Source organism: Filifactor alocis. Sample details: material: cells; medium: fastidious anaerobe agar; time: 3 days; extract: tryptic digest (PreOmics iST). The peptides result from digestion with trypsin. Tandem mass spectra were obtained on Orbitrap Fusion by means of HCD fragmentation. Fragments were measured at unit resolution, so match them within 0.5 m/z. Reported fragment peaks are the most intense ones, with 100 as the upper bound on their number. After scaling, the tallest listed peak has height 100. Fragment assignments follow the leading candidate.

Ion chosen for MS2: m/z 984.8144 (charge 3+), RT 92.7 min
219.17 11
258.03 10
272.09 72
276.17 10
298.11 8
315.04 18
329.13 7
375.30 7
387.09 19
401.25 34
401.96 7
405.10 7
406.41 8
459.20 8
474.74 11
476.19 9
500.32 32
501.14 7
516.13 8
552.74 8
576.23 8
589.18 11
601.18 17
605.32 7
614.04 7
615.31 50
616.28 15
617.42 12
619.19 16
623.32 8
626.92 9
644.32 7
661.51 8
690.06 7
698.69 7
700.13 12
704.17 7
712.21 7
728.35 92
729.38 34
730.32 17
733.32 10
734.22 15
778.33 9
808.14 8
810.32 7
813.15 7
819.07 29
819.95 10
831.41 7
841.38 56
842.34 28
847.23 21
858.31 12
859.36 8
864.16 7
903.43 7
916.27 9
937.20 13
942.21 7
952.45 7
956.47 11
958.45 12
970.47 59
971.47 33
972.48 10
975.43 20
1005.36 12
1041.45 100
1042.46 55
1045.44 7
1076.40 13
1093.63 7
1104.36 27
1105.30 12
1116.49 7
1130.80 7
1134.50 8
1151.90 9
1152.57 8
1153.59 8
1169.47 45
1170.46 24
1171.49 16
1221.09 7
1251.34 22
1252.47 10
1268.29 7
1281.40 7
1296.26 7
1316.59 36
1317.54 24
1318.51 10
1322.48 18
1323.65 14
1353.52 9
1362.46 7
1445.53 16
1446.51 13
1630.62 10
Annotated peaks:
272.09 → y_2
401.25 → y_3
500.32 → y_4
615.31 → y_5
728.35 → y_6
841.38 → y_7
970.47 → y_8
1041.45 → y_9
1316.59 → y_11
1445.53 → y_12
1630.62 → y_14
1353.52 → y_23^2+
375.30 → b_3
619.19 → b_5
734.22 → b_6
847.23 → b_7
975.43 → b_8
1104.36 → b_9
552.74 → b_9^2+
1251.34 → b_10
1322.48 → b_11
819.07 → b_14^2+
956.47 → b_16^2+
952.45 → y_8-H2O
1152.57 → y_10-NH3
778.33 → y_13-H2O^2+
601.18 → b_5-H2O
958.45 → b_8-NH3
219.17 → a_2
1076.40 → a_9
1169.47 → y_10 or b_20^2+
501.14 → y_4 isotope
616.28 → y_5 isotope
729.38 → y_6 isotope
842.34 → y_7 isotope
971.47 → y_8 isotope
1042.46 → y_9 isotope
1105.30 → b_9 isotope
1252.47 → b_10 isotope
1317.54 → y_11 isotope
1323.65 → b_11 isotope
1446.51 → y_12 isotope
ID: FVKDEDLQEFAGQEFQAEIIDVEPR
Confidence: near certain
PTMs: none; Chemical formula: C132H198N32O45; Error: +0.8 ppm; Bond coverage: 19 of 24; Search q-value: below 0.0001; Protein: S1 RNA binding domain protein (HMPREF0389_01731, E8RKC9); Position in protein: 135-159; Measured neutral mass: 2951.421 Da; Stretches of unproven order: F1-V2, D4-E5, G12-Q13, F15-Q16, P24-R25